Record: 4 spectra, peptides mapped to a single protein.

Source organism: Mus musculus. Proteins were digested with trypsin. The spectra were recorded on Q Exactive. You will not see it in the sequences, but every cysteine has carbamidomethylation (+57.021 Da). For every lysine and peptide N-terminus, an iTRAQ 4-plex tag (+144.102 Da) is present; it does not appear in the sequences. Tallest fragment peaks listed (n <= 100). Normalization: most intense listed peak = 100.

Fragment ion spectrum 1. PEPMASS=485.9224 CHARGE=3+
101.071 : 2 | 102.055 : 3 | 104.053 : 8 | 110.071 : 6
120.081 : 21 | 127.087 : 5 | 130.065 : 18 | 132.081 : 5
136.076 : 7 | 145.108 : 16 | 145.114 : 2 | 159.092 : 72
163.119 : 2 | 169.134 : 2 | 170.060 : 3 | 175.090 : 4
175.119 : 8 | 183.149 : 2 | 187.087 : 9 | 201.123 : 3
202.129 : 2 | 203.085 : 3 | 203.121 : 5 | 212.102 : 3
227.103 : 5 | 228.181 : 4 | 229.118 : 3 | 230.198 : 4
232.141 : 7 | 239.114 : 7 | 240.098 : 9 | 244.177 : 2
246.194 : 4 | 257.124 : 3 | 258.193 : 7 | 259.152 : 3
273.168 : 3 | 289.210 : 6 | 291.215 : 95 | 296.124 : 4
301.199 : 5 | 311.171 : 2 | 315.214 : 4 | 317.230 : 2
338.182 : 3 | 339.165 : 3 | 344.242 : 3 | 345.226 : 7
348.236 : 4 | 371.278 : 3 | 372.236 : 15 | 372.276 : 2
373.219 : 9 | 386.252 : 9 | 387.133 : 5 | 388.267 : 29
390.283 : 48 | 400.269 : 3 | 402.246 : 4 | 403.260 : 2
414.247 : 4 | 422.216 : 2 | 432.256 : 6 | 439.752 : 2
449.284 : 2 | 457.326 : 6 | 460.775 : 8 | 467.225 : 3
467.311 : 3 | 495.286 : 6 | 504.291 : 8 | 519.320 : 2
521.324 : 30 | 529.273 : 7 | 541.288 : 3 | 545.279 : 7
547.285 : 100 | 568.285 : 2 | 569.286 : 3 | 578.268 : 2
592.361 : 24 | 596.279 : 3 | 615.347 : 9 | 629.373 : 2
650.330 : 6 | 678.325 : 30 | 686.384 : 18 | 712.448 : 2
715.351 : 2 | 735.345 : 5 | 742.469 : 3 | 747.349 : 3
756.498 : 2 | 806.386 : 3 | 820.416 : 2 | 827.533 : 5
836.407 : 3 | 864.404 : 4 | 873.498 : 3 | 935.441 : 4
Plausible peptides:
1) SISDMWAMVK, secure
Fragment assignments:
291.215	y1
390.283	y2
521.324	y3
592.361	y4
232.141	b1
345.226	b2
432.256	b3
547.285	b4
678.325	b5
864.404	b6
935.441	b7
372.276	y2-H2O
414.247	b3-H2O
529.273	b4-H2O
317.230	a2
650.330	a5
836.407	a6
175.090	int(AM-CO)
201.123	int(IS)
203.085	int(AM)
104.053	immonium M
159.092	immonium W
145.108	whole tag

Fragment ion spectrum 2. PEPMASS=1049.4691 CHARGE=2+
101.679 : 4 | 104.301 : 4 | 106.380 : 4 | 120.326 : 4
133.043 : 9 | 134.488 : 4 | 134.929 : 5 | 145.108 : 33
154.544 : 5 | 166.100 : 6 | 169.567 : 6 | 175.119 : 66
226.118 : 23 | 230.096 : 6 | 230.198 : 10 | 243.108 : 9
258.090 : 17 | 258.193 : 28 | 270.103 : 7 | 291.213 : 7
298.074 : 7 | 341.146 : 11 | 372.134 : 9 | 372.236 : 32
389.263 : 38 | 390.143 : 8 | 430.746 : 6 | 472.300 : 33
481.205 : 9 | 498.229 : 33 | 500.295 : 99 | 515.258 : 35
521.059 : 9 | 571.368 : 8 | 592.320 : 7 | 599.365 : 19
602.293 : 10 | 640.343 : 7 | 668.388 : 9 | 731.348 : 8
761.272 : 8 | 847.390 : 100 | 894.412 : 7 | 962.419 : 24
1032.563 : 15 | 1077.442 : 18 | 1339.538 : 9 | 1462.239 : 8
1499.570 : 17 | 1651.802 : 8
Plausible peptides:
1) LNQVCFDDDGTSSPQDR, secure
Fragment assignments:
175.119	y1
515.258	y4
602.293	y5
847.390	y8
962.419	y9
1077.442	y10
1339.538	y12
1499.570	y13
258.193	b1
372.236	b2
500.295	b3
599.365	b4
498.229	y4-NH3
230.198	a1
472.300	a3
571.368	a4
226.118	int(PQ)
243.108	int(NQ)
341.146	int(PQD)
133.043	immonium C(cam)
145.108	whole tag

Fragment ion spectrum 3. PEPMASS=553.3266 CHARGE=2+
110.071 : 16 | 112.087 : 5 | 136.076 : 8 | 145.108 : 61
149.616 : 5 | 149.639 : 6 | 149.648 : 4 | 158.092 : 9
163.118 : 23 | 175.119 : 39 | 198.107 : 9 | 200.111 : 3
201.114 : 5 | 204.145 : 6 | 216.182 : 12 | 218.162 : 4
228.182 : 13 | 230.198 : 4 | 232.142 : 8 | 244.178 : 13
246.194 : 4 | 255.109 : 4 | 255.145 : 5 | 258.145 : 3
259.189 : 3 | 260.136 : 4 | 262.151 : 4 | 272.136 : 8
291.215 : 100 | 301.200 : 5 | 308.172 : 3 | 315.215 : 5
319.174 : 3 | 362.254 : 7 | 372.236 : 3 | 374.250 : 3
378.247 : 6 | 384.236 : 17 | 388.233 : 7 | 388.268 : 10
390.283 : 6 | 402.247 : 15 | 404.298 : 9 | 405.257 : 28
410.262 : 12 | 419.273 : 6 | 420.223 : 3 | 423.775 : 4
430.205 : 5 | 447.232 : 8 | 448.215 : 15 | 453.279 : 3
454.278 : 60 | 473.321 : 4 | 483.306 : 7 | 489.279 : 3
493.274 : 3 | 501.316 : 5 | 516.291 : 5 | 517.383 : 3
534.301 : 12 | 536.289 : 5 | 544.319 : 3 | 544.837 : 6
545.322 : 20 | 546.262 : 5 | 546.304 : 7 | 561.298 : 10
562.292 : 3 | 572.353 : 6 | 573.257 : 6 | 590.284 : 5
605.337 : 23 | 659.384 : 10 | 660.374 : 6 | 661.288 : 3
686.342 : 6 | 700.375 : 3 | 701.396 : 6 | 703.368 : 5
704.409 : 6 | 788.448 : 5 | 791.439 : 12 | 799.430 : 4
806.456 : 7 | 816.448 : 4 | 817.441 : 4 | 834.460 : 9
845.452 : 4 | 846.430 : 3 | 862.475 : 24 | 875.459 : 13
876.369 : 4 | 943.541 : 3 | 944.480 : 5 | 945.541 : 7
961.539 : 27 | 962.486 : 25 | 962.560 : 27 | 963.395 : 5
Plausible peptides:
1) VASVAENK, secure
Fragment assignments:
291.215	y1
405.257	y2
534.301	y3
605.337	y4
704.409	y5
791.439	y6
862.475	y7
244.178	b1
315.215	b2
402.247	b3
501.316	b4
572.353	b5
701.396	b6
388.233	y2-NH3
516.291	y3-H2O
845.452	y7-NH3
384.236	b3-H2O
483.306	b4-H2O
216.182	a1
374.250	a3
473.321	a4
544.319	p-H2O 2+
258.145	int(ASV)
145.108	whole tag

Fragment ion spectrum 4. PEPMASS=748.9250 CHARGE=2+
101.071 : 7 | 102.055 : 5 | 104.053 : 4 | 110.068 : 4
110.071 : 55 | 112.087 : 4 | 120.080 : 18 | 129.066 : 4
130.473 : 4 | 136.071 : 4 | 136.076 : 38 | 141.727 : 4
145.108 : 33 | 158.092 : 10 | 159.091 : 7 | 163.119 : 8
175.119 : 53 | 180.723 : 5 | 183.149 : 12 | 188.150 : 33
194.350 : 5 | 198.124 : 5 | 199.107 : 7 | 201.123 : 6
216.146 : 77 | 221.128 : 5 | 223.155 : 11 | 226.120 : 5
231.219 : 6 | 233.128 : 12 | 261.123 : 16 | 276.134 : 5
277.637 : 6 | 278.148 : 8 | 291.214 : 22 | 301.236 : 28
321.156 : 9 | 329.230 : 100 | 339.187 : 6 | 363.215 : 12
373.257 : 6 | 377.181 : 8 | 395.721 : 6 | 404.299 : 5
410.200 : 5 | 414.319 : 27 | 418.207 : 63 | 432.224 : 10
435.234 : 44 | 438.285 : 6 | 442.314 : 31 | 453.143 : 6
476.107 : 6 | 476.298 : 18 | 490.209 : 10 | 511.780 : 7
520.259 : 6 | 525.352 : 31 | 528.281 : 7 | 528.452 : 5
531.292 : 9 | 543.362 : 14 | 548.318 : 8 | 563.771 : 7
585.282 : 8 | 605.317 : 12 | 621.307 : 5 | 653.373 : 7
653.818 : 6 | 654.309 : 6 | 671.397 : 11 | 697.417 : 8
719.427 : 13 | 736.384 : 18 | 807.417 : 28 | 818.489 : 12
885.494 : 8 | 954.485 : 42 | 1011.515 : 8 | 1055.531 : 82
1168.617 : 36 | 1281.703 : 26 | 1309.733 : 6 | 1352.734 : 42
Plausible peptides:
1) ALITFAGMIPYR, secure
Fragment assignments:
175.119	y1
435.234	y3
548.318	y4
736.384	y6
807.417	y7
954.485	y8
1055.531	y9
1168.617	y10
1281.703	y11
216.146	b1
329.230	b2
442.314	b3
543.362	b4
818.489	b7
158.092	y1-NH3
321.156	y2-NH3
418.207	y3-NH3
531.292	y4-NH3
525.352	b4-H2O
188.150	a1
301.236	a2
414.319	a3
101.071	int(AG-CO)
129.066	int(AG)
233.128	int(PY-CO)
261.123	int(PY)
276.134	int(FAG)
377.181	int(TFAG)
104.053	immonium M
112.087	immonium R-NH3
120.080	immonium F
136.076	immonium Y
145.108	whole tag

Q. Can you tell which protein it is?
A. Nuclear pore complex protein Nup93 (Nup93, Q8BJ71).

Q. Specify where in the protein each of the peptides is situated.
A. SISDMWAMVK (219-228), LNQVCFDDDGTSSPQDR (418-434), VASVAENK (612-619), ALITFAGMIPYR (791-802).

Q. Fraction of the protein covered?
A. They cover 47 of 819 residues (6%).